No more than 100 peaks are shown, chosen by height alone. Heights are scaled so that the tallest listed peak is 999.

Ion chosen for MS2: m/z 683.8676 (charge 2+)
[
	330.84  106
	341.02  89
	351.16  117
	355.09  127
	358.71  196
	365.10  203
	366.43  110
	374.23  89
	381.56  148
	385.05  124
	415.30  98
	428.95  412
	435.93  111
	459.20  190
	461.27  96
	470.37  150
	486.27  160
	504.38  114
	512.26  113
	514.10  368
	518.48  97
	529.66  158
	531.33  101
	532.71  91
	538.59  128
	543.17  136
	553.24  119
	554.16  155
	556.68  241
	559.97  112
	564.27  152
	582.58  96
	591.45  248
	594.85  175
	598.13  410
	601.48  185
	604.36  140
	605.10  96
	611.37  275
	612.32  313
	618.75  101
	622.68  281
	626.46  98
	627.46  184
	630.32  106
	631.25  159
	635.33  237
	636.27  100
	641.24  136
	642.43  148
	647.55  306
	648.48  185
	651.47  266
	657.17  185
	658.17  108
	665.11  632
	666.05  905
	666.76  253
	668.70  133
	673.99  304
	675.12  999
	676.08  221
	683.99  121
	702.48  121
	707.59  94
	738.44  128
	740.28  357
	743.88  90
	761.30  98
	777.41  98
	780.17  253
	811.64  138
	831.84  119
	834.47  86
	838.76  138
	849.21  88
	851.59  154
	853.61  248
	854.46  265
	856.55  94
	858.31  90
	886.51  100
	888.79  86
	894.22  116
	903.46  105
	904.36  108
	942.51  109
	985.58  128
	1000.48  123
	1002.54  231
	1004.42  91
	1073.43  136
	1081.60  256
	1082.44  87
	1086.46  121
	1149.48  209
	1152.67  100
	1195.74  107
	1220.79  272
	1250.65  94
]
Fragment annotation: y3 at 365.10; a5 at 486.27; b5 at 514.10; y10²⁺ at 598.13; y5 at 611.37; b6 at 627.46; precursor-H2O²⁺ at 675.12; b7-H2O at 738.44; y6 at 740.28; y7 at 853.61; b8 at 903.46; b9 at 1002.54; y9 at 1081.60; y9 iso1 at 1082.44; b10 at 1149.48; b11 at 1220.79
Peptide call: ATIDLIEM[Oxidation]VFAK, confident
PTMs: oxidation on M8
Molecular formula: C62H103N13O19S
Monoisotopic mass: 1365.7214 Da
Error: -0.5 ppm
Bonds covered: 9 of 11
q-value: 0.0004
Observed mass: 1365.721 Da
Order not fixed by the main ion series: A1-T2, D4-L5

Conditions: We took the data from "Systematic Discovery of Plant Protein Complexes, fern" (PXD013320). Biological source: Ceratopteris richardii. Recorded for this sample: run type: fraction series; material: frond extract; extract: native extract, size exclusion chromatography. Digestion of the proteins employed trypsin. The data come from Orbitrap Fusion. Low-resolution MS/MS; allow 0.5 m/z on fragment masses.